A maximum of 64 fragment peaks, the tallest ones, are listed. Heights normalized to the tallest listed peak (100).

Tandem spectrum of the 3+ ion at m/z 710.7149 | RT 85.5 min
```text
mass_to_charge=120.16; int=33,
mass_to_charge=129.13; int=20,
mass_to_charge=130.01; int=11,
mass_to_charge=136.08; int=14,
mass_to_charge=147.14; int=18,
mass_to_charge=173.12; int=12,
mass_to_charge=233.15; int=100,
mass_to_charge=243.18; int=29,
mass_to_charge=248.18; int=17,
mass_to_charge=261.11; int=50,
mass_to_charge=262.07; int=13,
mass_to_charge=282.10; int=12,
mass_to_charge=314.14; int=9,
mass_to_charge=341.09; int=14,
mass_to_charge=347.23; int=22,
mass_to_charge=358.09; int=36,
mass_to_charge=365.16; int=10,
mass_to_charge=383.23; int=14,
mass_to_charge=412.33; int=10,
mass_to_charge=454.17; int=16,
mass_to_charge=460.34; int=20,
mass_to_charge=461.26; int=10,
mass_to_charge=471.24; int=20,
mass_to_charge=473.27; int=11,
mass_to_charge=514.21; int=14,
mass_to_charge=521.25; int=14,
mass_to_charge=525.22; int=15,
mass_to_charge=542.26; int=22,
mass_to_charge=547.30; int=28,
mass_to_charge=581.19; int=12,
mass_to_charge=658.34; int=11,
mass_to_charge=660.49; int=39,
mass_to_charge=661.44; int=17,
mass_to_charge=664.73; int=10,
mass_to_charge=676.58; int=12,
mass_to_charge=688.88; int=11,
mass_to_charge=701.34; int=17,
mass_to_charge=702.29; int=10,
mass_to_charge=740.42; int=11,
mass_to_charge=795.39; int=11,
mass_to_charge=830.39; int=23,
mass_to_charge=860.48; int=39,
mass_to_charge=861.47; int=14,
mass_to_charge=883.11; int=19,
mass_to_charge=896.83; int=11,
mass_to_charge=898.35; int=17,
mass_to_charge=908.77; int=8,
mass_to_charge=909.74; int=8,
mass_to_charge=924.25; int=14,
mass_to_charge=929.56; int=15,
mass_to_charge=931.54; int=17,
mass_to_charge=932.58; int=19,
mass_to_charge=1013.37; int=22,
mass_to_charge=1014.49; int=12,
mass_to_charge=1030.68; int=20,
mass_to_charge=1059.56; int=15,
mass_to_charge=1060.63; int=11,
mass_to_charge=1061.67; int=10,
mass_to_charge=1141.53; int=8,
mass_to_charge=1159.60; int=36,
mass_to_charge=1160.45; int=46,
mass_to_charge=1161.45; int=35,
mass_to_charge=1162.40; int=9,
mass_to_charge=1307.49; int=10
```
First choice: NQDLAPTTTEQASILSLVTK [0.99]
Mods: none
Monoisotopic mass: 2129.1216 Da
Bonds covered: 14 of 19
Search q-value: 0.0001
Order taken from the database: N1-Q2, P6-T7, T8-E10, S13-I14
Annotated peaks: 129.13 -> y(1)-H2O | 147.14 -> y(1) | 243.18 -> b(2) | 248.18 -> y(2) | 341.09 -> b(3)-NH3 | 347.23 -> y(3) | 358.09 -> b(3) | 454.17 -> b(4)-NH3 | 460.34 -> y(4) | 471.24 -> b(4) | 525.22 -> b(5)-NH3 | 542.26 -> b(5) | 547.30 -> y(5) | 660.49 -> y(6) | 661.44 -> y(6) iso1 | 740.42 -> b(7) | 830.39 -> y(16)²⁺ | 860.48 -> y(8) | 861.47 -> y(8) iso1 | 931.54 -> y(9) | 1059.56 -> y(10) | 1060.63 -> y(10) iso1

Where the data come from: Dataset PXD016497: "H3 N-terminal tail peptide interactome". Taxon: Xenopus laevis. Sample details: material: egg extract; extract: biotinylated H3.3 N-terminal tail peptide pull-down, streptavidin beads. Protease for the digest: trypsin. Mass spectrometer: Orbitrap Fusion. Fragmentation method: HCD. Low-resolution MS/MS; allow 0.5 m/z on fragment masses.